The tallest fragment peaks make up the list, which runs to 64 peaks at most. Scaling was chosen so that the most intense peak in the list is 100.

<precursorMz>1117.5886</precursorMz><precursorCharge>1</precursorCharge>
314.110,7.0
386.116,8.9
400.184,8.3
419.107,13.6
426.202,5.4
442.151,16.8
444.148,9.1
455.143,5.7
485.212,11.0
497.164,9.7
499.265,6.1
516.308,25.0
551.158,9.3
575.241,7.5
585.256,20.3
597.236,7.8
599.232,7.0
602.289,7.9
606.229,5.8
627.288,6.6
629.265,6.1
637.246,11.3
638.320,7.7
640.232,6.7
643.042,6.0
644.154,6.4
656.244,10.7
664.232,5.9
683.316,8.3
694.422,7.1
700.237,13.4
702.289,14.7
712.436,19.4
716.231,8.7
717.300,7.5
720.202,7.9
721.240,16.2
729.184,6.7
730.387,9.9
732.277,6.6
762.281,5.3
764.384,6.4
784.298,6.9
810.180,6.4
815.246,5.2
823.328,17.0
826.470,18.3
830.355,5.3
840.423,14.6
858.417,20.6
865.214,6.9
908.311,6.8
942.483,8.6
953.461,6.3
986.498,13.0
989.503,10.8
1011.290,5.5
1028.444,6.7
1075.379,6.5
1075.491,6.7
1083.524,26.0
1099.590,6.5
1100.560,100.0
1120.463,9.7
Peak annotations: {"y4": 516.308, "y6": 712.436, "y7": 826.470, "y8": 989.503, "b5": 602.289, "b6": 730.387, "b7": 858.417, "b8": 986.498, "b4-H2O": 485.212, "b5-NH3": 585.256, "b7-H2O": 840.423, "p-H2O": 1099.590, "p-NH3": 1100.560}
Candidate peptides:
  QYNPVKQQL, probability 99%
Chemical formula: C50H80N14O15

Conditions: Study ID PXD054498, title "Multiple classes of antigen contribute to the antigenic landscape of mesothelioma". Organism of origin: Homo sapiens. The study maps the HLA class I immunopeptidome of mesothelioma to find candidate vaccine antigens such as cancer-testis antigens, endogenous retrovirus peptides and modified peptides. This deposit holds four pleural effusion cell samples, one per patient with epithelioid mesothelioma, each analysed once; there is no control group. Recorded for this sample: material: pleural effusion cells; clinical group: epithelioid malignant pleural mesothelioma; extract: HLA class I peptides (W6/32 immunoprecipitation). Sample preparation did not include digestion with a protease. The instrument used was Bruker Daltonics timsTOF series.